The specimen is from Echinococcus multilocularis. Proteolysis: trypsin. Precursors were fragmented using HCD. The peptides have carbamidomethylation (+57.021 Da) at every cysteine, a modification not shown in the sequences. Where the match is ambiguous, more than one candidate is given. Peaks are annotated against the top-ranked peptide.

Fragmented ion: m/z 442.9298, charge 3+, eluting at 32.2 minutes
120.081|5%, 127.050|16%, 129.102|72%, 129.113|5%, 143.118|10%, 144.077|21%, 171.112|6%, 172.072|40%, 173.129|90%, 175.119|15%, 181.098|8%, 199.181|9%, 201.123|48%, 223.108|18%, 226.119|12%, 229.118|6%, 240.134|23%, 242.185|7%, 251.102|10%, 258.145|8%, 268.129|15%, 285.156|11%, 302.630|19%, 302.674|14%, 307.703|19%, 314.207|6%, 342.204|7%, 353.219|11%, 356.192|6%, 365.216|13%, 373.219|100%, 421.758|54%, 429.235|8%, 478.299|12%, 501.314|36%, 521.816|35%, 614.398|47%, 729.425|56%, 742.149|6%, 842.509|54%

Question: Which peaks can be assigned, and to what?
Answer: 175.12 [y1], 373.22 [y3], 501.31 [y4], 614.40 [y5], 307.70 [y5++], 729.43 [y6], 365.22 [y6++], 842.51 [y7], 421.76 [y7++], 478.30 [y8++], 521.82 [y9++], 172.07 [b2], 285.16 [b3], 356.19 [y3-NH3], 268.13 [b3-NH3], 144.08 [a2], 143.12 [GL-CO internal], 171.11 [GL internal], 173.13 [LS-CO internal], 201.12 [LS internal], 229.12 [LD internal], 240.13 [GLS-H2O internal], 242.19 [IK internal], 258.15 [GLS internal], 314.21 [LSI internal], 342.20 [ILD internal], 429.24 [SILD internal], 129.11 [imm. R]

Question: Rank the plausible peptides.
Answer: NGLSILDIKPTR
Estimated probability: 0.99
Other contenders: nothing close

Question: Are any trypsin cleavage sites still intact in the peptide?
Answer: None.

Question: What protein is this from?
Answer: Fructose-1,6-bisphosphatase isozyme 2 (EmuJ_000261600, A0A087W2S3), residues 322 to 333 (not unique: other genes encoding it, 1).

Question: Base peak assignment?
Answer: The peak at m/z 373.219 is the ion y3, which here means the last 3 residues (PTR), charge 1+.

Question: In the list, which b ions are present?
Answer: b2 and b3.